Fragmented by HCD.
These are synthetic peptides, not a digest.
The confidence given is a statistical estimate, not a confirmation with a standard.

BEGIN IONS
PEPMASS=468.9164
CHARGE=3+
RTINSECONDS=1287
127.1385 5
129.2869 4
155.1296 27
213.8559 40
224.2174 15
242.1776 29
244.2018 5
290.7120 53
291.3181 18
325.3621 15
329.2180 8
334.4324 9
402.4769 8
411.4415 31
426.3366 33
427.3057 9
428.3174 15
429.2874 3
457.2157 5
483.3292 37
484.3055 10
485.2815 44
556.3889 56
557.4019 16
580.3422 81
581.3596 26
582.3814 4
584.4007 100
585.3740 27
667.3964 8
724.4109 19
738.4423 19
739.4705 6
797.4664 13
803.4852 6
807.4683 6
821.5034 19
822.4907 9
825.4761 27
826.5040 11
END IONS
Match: RGVDGVPGSPGPPGR - 0.60; else anything else - 0.40
Observed mass: 1403.727 Da
Peak labels: none made